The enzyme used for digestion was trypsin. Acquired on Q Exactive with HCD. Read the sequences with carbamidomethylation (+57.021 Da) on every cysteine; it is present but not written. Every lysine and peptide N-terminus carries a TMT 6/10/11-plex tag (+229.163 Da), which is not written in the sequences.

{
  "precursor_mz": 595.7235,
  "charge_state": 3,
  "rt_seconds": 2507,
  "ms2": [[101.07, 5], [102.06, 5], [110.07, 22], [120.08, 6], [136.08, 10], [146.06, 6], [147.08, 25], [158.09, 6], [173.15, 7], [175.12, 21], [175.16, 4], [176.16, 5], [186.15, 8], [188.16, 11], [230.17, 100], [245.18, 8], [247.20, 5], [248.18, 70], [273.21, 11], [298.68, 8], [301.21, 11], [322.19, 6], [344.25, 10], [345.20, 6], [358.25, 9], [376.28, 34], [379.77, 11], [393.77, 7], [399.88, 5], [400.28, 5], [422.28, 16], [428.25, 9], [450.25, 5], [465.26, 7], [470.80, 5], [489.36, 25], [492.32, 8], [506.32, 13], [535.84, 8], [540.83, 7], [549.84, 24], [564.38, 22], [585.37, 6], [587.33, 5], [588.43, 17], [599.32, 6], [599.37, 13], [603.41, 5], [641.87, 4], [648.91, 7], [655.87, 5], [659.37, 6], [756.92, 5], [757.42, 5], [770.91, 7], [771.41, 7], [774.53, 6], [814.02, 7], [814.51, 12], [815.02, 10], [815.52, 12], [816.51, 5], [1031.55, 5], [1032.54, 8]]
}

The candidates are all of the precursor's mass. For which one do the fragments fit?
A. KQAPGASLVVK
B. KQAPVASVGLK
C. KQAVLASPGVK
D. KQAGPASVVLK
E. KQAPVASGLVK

Select D (KQAGPASVVLK). Compare the matched b and y ions: 9 for A, 7 for B, 4 for C, 15 for D and 6 for E.

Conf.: 99%
Identified fragments: immonium Q (101.07), cleaved tag (230.17), y2 2+ (245.18), y4 2+ (344.25), b2 2+ (358.25), y1 (376.28), b3 2+ (393.77), b4 2+ (422.28), b5 2+ (470.80), y2 (489.36), b6 2+ (506.32), y9 2+ (535.84), b7-H2O 2+ (540.83), b7 2+ (549.84), y3 (588.43), b8 2+ (599.37), b9 2+ (648.91), y5 (774.53)